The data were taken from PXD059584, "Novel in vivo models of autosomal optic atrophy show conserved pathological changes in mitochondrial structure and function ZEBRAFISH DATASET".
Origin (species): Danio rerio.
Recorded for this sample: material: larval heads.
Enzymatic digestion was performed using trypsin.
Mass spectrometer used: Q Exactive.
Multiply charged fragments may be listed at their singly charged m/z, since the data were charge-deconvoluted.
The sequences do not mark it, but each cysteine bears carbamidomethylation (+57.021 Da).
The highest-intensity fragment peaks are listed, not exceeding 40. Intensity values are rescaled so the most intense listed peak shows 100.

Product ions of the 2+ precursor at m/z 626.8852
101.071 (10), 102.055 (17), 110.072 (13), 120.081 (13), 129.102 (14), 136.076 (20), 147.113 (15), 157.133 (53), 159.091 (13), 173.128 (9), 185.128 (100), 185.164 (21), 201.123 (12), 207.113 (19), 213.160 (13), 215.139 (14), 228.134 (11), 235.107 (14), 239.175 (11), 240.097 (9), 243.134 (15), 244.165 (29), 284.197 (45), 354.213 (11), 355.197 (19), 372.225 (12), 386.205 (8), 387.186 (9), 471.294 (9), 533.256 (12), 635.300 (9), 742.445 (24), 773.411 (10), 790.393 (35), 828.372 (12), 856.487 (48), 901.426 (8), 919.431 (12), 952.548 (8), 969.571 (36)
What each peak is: {"101.07": "Imm-Q", "129.10": "y1-H2O", "147.11": "y1", "157.13": "a2", "185.13": "b2", "185.16": "internal LV-CO", "213.16": "internal LV", "215.14": "internal TL", "228.13": "internal LN", "244.17": "y2", "284.20": "b3", "354.21": "y3-H2O", "355.20": "y3-NH3", "372.23": "y3", "386.21": "internal LNGT", "471.29": "y4", "742.45": "y7", "856.49": "y8", "952.55": "y9-NH3", "969.57": "y9"}
Best hit: ALVLNGTLVQPK
Posterior probability: 99%
Alternative assignments: none in contention
Modifications: none | Explained intensity: 65% | Cleavages seen: 8 of 11 | Measured neutral mass: 1251.756 Da